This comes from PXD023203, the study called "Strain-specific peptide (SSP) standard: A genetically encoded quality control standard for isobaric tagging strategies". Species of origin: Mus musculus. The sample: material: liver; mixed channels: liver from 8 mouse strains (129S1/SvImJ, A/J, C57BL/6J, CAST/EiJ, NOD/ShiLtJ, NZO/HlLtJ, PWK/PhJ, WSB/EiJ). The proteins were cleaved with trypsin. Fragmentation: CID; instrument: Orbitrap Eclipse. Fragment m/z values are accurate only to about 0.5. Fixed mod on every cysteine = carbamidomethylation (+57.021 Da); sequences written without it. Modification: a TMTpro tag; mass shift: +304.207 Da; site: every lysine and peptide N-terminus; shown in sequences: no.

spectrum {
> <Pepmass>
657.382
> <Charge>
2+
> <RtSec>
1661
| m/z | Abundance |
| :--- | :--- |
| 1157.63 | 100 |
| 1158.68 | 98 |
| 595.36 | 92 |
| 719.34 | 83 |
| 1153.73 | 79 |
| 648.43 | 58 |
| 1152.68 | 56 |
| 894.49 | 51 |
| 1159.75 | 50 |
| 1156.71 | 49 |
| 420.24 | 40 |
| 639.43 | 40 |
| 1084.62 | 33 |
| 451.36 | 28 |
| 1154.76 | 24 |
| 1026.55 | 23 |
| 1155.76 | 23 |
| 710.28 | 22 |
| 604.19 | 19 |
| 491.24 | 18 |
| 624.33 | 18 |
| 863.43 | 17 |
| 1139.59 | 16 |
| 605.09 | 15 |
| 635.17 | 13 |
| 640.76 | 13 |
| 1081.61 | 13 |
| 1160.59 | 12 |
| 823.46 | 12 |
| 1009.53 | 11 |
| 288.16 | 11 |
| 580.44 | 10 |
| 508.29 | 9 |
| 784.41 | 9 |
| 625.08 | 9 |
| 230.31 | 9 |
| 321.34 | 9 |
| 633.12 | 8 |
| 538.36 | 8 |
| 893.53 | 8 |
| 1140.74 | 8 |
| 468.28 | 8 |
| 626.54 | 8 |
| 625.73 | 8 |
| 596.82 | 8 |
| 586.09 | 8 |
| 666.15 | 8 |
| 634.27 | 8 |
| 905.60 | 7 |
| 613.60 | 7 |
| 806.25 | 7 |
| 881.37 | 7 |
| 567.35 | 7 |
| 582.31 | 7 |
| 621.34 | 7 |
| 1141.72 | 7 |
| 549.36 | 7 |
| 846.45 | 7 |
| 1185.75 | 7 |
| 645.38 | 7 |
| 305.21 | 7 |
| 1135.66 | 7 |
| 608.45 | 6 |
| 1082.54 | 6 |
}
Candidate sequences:
1) DALDSGK (secure, 99%)
PTMs: only the fixed ones | Molecular formula: C44[13C]14H98N10[15N]4O19 | Monoisotopic mass: 1312.7484 Da | Taxon: Mus musculus | Order not fixed by the main ion series: none
Peak annotations: b1 (420.24); y1 (451.36); b2 (491.24); y2 (508.29); y3 (595.36); b3 (604.19); p-H2O++ (648.43); y4 (710.28); b4 (719.34); b5 (806.25); y5 (823.46); b6 (863.43); y6 (894.49)